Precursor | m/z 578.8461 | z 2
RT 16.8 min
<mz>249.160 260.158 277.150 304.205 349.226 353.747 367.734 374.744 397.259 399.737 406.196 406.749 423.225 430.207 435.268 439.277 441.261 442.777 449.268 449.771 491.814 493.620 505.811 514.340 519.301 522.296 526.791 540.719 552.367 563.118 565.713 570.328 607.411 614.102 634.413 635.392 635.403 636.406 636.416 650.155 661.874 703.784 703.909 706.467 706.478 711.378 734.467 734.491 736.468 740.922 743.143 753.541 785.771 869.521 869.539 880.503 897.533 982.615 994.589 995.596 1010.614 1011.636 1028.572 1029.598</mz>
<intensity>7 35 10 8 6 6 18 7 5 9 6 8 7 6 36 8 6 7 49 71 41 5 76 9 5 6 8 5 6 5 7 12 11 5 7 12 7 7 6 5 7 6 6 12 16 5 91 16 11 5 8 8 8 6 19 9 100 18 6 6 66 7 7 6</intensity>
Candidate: KGPRPVVYLQ - confident
Theoretical neutral mass: 1155.6764 Da | Precursor mass error: +1.1 ppm | Matched intensity: 53% | Bonds covered: 6 of 9 | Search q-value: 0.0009 | Residues the ladder does not order: G2-R4, P5-V6
Ion assignments: 260.16 y2 +LQ, 423.23 y3 +Y, 522.30 y4 +V, 1028.57 y9, 439.28 b4, 635.40 b6 +PV, 734.47 b7 +V, 367.73 b7(2+), 897.53 b8 +Y, 449.27 b8(2+), 1010.61 b9 +L, 505.81 b9(2+), 406.20 y3-NH3, 519.30 b5-NH3, 880.50 b8-NH3, 869.54 a8, 982.62 a9, 570.33 p-NH3(2+)

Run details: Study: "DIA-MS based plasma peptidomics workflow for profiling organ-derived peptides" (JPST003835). The analysed material came from Mus musculus. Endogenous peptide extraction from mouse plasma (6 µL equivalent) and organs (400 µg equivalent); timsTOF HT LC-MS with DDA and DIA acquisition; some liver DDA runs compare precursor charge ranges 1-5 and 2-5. Sample conditions: material: kidney; extract: endogenous peptide extract. There was no protease digestion in this experiment. Note that the instrument was timsTOF HT.